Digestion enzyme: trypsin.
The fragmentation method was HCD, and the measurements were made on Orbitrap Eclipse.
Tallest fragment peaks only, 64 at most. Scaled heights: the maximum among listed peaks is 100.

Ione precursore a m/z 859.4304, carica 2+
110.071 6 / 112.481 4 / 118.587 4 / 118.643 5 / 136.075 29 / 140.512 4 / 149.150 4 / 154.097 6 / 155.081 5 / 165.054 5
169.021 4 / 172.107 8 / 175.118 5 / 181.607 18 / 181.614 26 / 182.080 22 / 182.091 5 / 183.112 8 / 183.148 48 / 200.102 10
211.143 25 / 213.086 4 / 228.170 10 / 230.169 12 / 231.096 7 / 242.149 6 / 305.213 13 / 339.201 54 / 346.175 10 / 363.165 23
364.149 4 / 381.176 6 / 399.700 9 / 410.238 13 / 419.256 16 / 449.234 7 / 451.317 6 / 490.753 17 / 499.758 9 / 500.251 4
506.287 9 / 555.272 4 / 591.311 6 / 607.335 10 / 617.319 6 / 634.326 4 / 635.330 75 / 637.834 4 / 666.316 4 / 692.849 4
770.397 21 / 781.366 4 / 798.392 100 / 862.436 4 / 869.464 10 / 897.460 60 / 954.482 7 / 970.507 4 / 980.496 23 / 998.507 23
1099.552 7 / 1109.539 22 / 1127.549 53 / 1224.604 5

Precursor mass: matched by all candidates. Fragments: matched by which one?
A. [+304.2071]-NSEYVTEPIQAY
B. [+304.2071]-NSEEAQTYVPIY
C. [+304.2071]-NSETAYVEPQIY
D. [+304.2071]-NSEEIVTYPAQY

Which one? A, [+304.2071]-NSEYVTEPIQAY. Matches (b and y ions) = 11 for A, 5 for B, 4 for C and 6 for D.

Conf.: 0.99
Peak annotations: imm(Y) = 136.075, internal-QA-CO = 172.107, y1 = 182.080, internal-PI-CO = 183.148, internal-QA = 200.102, internal-PI = 211.143, internal-TE-H2O = 213.086, internal-TE = 231.096, internal-IQ = 242.149, whole tag = 305.213, internal-PIQ = 339.201, y3-H2O = 363.165, y3-NH3 = 364.149, y3 = 381.176, internal-PIQA = 410.238, b1 = 419.256, b2 = 506.287, y5 = 591.311, a3 = 607.335, b3-H2O = 617.319, b3 = 635.330, a4 = 770.397, b4-NH3 = 781.366, b4 = 798.392, a5 = 869.464, b5 = 897.460, a6 = 970.507, b6-H2O = 980.496, b6 = 998.507, a7 = 1099.552, b7-H2O = 1109.539, b7 = 1127.549, b8 = 1224.604